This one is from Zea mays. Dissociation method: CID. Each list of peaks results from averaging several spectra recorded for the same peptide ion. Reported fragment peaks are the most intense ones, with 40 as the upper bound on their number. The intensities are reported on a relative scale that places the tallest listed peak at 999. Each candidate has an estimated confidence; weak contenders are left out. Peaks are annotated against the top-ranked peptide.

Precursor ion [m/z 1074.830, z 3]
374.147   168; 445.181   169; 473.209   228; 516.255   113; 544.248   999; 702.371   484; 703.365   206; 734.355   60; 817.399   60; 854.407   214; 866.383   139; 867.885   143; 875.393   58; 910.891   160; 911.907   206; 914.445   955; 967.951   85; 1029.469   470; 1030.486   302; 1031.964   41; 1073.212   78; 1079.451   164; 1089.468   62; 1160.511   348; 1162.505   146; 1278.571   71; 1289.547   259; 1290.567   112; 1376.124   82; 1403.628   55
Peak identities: 702.371 -> y6 | 817.399 -> y7 | 914.445 -> y8 | 1029.469 -> y9 | 1160.511 -> y10 | 1289.547 -> y11 | 374.147 -> b3 | 473.209 -> b4 | 544.248 -> b5 | 854.407 -> b9 | 516.255 -> a5 | 445.181 -> internal-NC(cam)VA | 703.365 -> y6 isotope | 1030.486 -> y9 isotope | 1290.567 -> y11 isotope
Candidate sequences:
#1 VNC(cam)VAPGGVQTDMFSSVALEMDPDPETSLR (90%)
Elemental formula: C135H216N36O49S3; Share of listed intensity explained: 77%